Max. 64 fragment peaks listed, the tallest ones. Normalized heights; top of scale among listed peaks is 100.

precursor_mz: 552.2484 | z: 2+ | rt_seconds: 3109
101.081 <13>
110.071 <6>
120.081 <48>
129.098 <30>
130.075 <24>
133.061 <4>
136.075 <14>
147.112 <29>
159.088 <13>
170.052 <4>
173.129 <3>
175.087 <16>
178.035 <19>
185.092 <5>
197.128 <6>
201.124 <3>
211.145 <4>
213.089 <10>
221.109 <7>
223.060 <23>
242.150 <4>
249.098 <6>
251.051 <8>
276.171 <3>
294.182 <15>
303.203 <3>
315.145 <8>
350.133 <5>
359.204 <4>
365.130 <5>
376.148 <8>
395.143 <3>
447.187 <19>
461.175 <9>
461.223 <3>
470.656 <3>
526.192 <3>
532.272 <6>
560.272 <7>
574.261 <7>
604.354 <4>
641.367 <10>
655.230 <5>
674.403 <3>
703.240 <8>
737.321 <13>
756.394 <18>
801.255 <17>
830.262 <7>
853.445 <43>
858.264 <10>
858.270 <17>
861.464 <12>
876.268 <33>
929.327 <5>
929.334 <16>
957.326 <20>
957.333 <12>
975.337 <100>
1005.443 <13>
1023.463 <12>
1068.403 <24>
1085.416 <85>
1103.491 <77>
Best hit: C[+45.9877]TPDYAIFK (very high, 99%)
Chemical formula: C50H74N10O14S2
Mass error: -0.4 ppm
Bond coverage: 5 of 8
Observed mass: 1102.482 Da
Peptide ends: one end was not made by the enzyme
Residues whose order the peaks leave open: C1-T2, Y5-I7
Peak identities:
| m/z | ion |
|---|---|
| 147.11 | y1 |
| 294.18 | y2 |
| 641.37 | y5 |
| 756.39 | y6 |
| 853.45 | y7 |
| 251.05 | b2 |
| 276.17 | y2-H2O |
| 223.06 | a2 |
| 1103.49 | precursor |
| 350.13 | int. DYA |
| 376.15 | int. PDY |
| 447.19 | int. PDYA |
| 560.27 | int. PDYAI |
| 120.08 | imm. F |
| 136.08 | imm. Y |

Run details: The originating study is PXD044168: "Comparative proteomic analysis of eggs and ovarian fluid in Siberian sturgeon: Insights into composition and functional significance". The sample originates from Acipenser baerii. Proteins were cut into peptides with trypsin. Instrument used: Orbitrap Exploris 480.